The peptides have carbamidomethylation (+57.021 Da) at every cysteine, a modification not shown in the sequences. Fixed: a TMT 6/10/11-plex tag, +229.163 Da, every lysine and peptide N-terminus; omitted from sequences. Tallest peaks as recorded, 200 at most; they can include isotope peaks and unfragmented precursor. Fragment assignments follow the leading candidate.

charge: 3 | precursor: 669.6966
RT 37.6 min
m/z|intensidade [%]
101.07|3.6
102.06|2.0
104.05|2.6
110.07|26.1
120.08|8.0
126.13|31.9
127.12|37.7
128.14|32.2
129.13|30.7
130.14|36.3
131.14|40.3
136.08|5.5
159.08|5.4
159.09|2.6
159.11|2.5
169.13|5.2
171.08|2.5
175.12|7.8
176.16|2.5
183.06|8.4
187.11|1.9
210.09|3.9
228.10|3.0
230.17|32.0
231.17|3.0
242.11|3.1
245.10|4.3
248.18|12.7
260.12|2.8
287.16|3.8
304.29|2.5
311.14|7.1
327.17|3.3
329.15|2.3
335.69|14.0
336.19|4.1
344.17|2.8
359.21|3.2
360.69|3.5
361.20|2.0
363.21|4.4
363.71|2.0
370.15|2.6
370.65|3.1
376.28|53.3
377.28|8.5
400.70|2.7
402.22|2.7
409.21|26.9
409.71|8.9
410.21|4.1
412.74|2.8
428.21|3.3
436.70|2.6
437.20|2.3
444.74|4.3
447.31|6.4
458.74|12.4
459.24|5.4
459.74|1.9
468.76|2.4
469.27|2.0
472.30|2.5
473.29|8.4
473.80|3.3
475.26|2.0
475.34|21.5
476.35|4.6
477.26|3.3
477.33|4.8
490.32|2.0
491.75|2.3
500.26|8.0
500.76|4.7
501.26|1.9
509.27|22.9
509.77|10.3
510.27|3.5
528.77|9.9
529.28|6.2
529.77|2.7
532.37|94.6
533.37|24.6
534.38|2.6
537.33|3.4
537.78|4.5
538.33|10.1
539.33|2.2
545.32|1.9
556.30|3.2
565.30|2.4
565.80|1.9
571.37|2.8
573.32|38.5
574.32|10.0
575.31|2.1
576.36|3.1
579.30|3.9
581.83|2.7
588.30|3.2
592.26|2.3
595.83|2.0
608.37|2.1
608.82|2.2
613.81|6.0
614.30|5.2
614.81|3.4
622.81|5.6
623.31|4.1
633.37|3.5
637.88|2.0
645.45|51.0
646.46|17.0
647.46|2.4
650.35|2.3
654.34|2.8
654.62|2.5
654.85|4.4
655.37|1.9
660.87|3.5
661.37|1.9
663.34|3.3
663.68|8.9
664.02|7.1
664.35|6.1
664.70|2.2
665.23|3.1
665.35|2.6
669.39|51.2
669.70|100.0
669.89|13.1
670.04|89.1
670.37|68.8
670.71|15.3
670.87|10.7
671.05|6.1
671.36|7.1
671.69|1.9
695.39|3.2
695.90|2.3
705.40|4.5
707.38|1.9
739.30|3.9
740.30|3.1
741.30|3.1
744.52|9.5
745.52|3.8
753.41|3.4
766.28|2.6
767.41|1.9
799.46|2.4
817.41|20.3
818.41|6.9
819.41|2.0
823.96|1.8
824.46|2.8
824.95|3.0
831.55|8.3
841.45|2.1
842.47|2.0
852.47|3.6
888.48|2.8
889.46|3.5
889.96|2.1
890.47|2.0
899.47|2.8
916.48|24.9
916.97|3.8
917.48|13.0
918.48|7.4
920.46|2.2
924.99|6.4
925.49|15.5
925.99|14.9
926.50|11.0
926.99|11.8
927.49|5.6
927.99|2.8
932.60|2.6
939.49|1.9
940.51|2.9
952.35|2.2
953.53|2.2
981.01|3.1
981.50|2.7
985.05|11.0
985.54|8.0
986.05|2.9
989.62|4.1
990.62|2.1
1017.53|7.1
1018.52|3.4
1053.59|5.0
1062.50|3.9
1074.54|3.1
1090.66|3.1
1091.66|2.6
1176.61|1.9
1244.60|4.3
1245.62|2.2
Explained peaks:
175.12 y1
361.20 y2
473.29 y5²⁺
654.34 y8²⁺
824.95 y11²⁺
359.21 b1
472.30 b2
571.37 b3
1062.50 b7
823.96 b10²⁺
344.17 y2-NH3
664.02 parent-NH3³⁺
669.70 parent³⁺
102.06 imm E
159.09 imm W
230.17 whole tag
126.13 tag reporter
127.12 tag reporter
128.14 tag reporter
129.13 tag reporter
130.14 tag reporter
131.14 tag reporter
231.17 whole tag 13C
473.80 y5²⁺ 13C
664.35 parent-NH3³⁺ 13C
664.70 parent-NH3³⁺ 13C2
670.04 parent³⁺ 13C
670.37 parent³⁺ 13C2
670.71 parent³⁺ 13C3
824.46 b10²⁺ 13C
Peptide call: EIVESCDLKNWR
Conf.: very likely
Also possible: nothing close
Modified residues: only the fixed ones
Calculated monoisotopic mass: 2006.0661 Da
Matched intensity: 33%
Backbone bonds with an ion: 7 of 11
Protein match: Protein transport protein Sec31A (Sec31a, Q9Z2Q1)
Neutral mass: 2006.068 Da

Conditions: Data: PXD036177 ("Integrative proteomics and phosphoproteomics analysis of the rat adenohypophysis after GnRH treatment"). The sample was sourced from Rattus norvegicus. Conditions of this sample: material: adenohypophysis; multiplexed conditions: negative control and GnRH (gonadorelin) treated. The enzyme used for digestion was trypsin. Spectra from Q Exactive HF, fragmentation method HCD.